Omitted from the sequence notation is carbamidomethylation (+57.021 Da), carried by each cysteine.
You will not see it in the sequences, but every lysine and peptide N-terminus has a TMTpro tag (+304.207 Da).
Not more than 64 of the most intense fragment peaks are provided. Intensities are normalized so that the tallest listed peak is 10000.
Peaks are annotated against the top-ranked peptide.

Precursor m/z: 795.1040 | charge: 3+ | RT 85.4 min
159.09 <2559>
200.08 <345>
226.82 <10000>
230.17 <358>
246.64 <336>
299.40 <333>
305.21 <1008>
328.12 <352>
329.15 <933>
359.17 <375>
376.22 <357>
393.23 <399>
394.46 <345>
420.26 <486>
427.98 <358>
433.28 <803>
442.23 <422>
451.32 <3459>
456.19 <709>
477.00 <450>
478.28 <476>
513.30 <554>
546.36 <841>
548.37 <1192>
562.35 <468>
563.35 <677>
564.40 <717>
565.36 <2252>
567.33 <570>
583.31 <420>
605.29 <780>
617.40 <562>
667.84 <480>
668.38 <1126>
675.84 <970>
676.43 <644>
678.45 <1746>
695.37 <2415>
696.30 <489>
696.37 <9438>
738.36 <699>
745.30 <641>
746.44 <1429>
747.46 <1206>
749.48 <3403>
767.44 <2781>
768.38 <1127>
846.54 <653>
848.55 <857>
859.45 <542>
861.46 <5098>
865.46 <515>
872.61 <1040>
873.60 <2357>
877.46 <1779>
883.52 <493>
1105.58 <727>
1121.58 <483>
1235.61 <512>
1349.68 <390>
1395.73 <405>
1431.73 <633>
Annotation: 451.32: y1, 565.36: y2, 678.45: y3, 749.48: y4, 848.55: y5, 433.28: b1, 546.36: b2, 617.40: b3, 746.44: b4, 861.46: b5, 1105.58: b7, 359.17: internal PFN, 159.09: imm(W), 305.21: whole tag
ID: QLAEDPFNNW(ox)VALNK (weak); QLAEDP(ox)FNNWVALNK (very weak)
Precursor neutral mass: 2382.290 Da

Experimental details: Peptides were produced with trypsin as the protease. Acquired on Orbitrap Fusion Lumos.